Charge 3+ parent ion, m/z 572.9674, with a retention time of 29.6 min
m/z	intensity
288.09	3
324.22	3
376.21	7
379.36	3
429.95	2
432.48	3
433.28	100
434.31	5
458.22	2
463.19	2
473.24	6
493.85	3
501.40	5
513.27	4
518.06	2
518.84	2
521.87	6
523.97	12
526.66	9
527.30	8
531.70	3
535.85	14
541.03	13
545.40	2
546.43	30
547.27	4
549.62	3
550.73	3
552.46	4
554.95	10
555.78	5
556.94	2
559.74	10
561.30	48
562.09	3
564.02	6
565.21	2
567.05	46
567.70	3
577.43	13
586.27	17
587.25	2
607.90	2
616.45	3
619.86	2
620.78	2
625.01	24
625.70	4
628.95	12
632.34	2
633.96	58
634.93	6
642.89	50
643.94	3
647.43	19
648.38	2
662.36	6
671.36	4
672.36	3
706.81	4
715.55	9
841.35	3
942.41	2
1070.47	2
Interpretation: WTSQHSNTQTLGK(tmt)
Reliability: 0.99
Lower-ranked matches: none in contention
Molecular formula: C71[13C]4H118N21[15N]O24
Monoisotopic mass: 1715.8794 Da
Error: +0.6 ppm
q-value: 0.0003
Source protein: La-related protein 1 (LARP1, Q6PKG0)
Species: Homo sapiens
Measured neutral mass: 1715.880 Da
Peak annotations:
288.09 → b2
376.21 → y1
433.28 → y2
434.31 → y2 isotope
526.66 → b9-H2O++
535.85 → b9++
546.43 → y3
547.27 → y3 isotope
567.05 → precursor-H2O+++
577.43 → b10-H2O++
586.27 → b10++
607.90 → y9++
633.96 → b11-H2O++
642.89 → b11++
647.43 → y4
648.38 → y4 isotope
671.36 → b12++
715.55 → y11++
841.35 → b7
942.41 → b8
1070.47 → b9

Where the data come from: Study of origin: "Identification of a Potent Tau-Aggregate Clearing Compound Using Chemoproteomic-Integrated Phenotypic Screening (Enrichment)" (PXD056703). Sample source (organism): Homo sapiens. Experimental condition: strain: SH-SY5Y; material: cell lysate; extract: streptavidin enrichment of probe-labelled proteins. The proteins had been digested by trypsin. Fragmentation: CID; instrument: Orbitrap Fusion Lumos. Fragment masses are of low resolution, good to about 0.5 m/z.